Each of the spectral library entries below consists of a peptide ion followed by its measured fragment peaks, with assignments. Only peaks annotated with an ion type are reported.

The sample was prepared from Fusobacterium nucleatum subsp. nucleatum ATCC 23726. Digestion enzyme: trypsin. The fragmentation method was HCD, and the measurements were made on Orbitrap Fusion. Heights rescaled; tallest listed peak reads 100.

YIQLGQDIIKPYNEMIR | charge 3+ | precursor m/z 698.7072
175.119 7 y_1
186.087 7 internal GQ
214.155 9 internal IQ-CO
242.150 11 internal IQ
249.160 62 a_2
277.155 11 b_2
288.204 5 y_2
299.172 7 internal QLG
301.114 21 internal GQD
405.214 8 b_3
414.199 15 internal LGQD
419.243 4 y_3
461.727 4 y_7++
525.774 9 y_8++
662.329 5 y_5
788.912 11 y_13++
825.392 6 y_6
845.454 6 y_14++
900.477 6 y_15-H2O++
900.975 9 y_15-NH3++
905.421 5 y_7-NH3
922.446 100 y_7
1050.541 42 y_8
1163.625 27 y_9
1276.709 9 y_10
1391.734 8 y_11
Estimated confidence: 99%

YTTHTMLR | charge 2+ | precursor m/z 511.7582
104.053 7 imm M
110.071 33 imm H
112.087 4 imm R-NH3
136.076 81 imm Y
158.093 9 y_1-NH3
175.119 46 y_1
211.119 6 internal TH-CO
221.104 6 internal TH-H2O
233.096 4 internal TM
237.124 36 a_2
239.114 32 internal TH
247.108 22 b_2-H2O
265.119 9 b_2
271.177 11 y_2-NH3
288.204 7 y_2
320.174 39 y_5-H2O++
322.152 7 internal TTH-H2O
329.179 51 y_5++
340.165 8 internal TTH
370.698 25 y_6-H2O++
379.703 16 y_6++
419.245 24 y_3
421.222 6 y_7-H2O++
430.228 11 y_7++
502.282 8 y_4-H2O
520.293 100 y_4
639.341 7 y_5-H2O
640.330 4 y_5-NH3
657.352 55 y_5
740.389 7 y_6-H2O
758.400 62 y_6
859.447 23 y_7
Estimated confidence: 99%

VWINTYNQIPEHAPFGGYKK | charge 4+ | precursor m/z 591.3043
159.092 23 imm W
181.109 7 internal HA-CO
209.103 16 internal HA
216.098 15 internal NT
228.134 11 internal IN
243.109 36 internal NQ
258.160 32 a_2
267.110 8 internal EH
275.208 11 y_2
278.114 8 internal YN
286.156 57 b_2
311.172 16 internal INT-H2O
329.182 15 internal INT
338.147 7 internal EHA
356.194 8 internal NQI
364.163 17 internal PEH
399.239 8 b_3
406.173 8 internal YNQ
414.213 7 internal WIN
435.199 15 internal PEHA
502.770 29 y_9++
522.236 8 internal PFGGY
552.315 17 y_5
596.322 9 b_5-H2O
614.331 14 b_5
615.818 58 y_11++
650.330 16 internal PFGGYK
672.362 11 y_12++
699.385 9 y_6
796.437 100 y_7
867.474 40 y_8
1004.531 20 y_9
1230.628 51 y_11
Estimated confidence: 99%